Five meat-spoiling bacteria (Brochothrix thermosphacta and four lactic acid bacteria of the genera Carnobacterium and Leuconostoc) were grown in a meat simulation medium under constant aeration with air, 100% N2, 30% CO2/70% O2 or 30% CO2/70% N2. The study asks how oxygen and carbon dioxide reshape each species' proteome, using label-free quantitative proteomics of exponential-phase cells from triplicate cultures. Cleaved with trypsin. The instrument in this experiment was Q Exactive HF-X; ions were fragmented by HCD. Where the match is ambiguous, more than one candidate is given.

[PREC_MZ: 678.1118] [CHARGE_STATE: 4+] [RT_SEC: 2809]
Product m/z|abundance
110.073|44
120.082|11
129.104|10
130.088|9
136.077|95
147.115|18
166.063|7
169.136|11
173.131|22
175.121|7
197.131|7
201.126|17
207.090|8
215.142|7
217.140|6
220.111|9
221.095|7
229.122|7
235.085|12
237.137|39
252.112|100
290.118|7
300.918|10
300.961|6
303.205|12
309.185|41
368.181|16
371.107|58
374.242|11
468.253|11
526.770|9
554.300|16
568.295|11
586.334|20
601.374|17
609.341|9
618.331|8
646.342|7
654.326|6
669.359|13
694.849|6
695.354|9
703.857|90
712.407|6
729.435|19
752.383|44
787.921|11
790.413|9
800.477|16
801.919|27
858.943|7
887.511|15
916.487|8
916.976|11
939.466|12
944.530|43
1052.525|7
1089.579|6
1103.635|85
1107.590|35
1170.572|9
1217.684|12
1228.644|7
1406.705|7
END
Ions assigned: y1+ +K = 147.115, y3+ +GV = 303.205, y4+ +A = 374.242, y6+ +NL = 601.374, y7+ +Q = 729.435, y8+ +A = 800.477, y9+ +S = 887.511, y10+ +G = 944.530, y11+ +Y = 1107.590, y11++ = 554.300, y16++ = 787.921, b2+ +VH = 237.137, b3+ +M = 368.181, b8+ = 939.466, b10++ +PV = 568.295, b12++ +VG = 646.342, b13+ +D = 1406.705, b13++ = 703.857, b14++ +P = 752.383, b15++ +V = 801.919, y1-H2O+ = 129.104, y1-NH3+ = 130.088, y7-NH3+ = 712.407, y11-H2O+ = 1089.579, y24-NH3++ = 1228.644, b13-H2O++ = 694.849, PV-CO internal = 169.136, PV internal = 197.131, YG internal = 221.095, PVVGD internal = 468.253, immonium H = 110.073, immonium Y = 136.077, b13-H2O++ isotope = 695.354
Proposed sequence: VHMTYIGHPVVGDPVYGSAQNLAGVK
Estimated probability: 99%
Modifications: none
Molecular formula: C122H189N33O35S
Calculated mass: 2708.3745 Da
Precursor error: +16.1 ppm
Share of listed intensity explained: 56%
Bonds covered: 16 of 25
Precursor neutral mass: 2708.418 Da
Residues the ladder does not order: V1-H2, T4-H8, P9-V10, V11-G12, N21-L22, G24-V25